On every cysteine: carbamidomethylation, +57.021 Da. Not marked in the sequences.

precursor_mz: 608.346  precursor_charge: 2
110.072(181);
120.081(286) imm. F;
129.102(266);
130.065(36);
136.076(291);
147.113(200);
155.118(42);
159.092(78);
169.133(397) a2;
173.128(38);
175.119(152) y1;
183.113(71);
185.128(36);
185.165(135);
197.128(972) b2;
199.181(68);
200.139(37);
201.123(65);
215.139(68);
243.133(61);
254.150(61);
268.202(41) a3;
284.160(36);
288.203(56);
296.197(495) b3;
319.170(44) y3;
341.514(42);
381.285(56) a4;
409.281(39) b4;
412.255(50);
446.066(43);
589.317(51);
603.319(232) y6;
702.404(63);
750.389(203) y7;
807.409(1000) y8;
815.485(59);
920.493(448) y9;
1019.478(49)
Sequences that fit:
#1 [Delta:H(2)C(2)]-LGVIGFGNIGSR	very likely, 85%
Modifications: an acetaldehyde adduct on the N-terminus | Measured neutral mass: 1214.677 Da | Residues whose order the peaks leave open: L1-G2, G7-I9, G10-S11

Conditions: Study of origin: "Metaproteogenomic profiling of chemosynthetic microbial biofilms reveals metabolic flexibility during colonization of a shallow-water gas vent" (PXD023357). Experimental condition: organism: microbial mat metagenome (Epsilon- and Gammaproteobacteria); material: filamentous microbial biofilm; setting: shallow-water marine gas vent, about 3 m depth; extract: total protein, Laemmli buffer and urea, in-gel trypsin digest; method: label-free nanoLC-MS/MS, C18, Q Exactive HF, data-dependent acquisition. The protein sample was treated with trypsin for digestion.